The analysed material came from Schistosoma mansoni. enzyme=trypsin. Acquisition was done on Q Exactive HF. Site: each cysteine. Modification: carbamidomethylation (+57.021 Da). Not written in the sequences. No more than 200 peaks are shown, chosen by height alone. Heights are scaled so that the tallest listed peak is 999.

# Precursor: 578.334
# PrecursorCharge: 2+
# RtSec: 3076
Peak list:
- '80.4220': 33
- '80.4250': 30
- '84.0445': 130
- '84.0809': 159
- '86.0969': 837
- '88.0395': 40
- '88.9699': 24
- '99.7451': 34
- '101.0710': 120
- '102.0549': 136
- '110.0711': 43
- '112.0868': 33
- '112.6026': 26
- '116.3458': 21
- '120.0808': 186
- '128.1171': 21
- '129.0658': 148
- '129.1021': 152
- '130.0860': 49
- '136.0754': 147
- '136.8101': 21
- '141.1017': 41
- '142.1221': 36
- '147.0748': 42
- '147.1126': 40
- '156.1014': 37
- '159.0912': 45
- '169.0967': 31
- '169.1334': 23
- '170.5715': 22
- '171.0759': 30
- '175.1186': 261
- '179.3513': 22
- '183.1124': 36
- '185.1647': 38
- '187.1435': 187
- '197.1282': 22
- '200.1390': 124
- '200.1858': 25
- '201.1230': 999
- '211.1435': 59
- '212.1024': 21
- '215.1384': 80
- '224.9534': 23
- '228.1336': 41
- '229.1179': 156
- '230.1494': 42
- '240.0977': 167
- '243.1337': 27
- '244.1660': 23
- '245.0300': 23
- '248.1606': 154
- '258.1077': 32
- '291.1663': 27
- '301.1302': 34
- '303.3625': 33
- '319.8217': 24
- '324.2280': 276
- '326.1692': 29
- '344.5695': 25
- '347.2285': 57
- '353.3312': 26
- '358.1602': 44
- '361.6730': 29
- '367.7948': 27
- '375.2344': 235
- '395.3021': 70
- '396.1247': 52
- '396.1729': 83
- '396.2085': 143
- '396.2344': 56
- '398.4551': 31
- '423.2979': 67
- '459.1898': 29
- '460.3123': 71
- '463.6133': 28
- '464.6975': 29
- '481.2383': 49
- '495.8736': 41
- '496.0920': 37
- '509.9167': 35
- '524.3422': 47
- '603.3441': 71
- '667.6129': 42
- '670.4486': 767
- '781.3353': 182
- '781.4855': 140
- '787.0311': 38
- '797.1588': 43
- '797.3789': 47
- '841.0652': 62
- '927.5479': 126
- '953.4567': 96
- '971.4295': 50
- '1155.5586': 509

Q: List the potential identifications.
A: DIEQPLLVTK
Certainty: very high, 99%
Competing matches: nothing close

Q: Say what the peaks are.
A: 147.1126 [y1 +K]; 248.1606 [y2 +T]; 347.2285 [y3 +V]; 460.3123 [y4 +L]; 670.4486 [y6 +PL]; 927.5479 [y8 +EQ]; 229.1179 [b2 +DI]; 358.1602 [b3 +E]; 129.1021 [y1-H2O]; 130.0860 [y1-NH3]; 230.1494 [y2-H2O]; 781.4855 [y7-NH3]; 88.0395 [a1]; 201.1230 [a2]; 324.2280 [internal PLL]; 423.2979 [internal PLLV]; 524.3422 [internal PLLVT]; 84.0445 [E-H2O immonium]; 84.0809 [K-NH3 immonium]; 86.0969 [L/I immonium]; 101.0710 [Q immonium]; 102.0549 [E immonium]

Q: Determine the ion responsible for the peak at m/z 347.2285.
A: m/z 347.2285, ion y3, the last 3 residues (VTK), charge 1+.

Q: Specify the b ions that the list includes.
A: b2 and b3.

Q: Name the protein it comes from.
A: RRM domain-containing protein (G4VKF3), residues 600 to 609; the same sequence is also encoded elsewhere (other genes: 2).

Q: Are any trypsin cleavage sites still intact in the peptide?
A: Zero missed sites.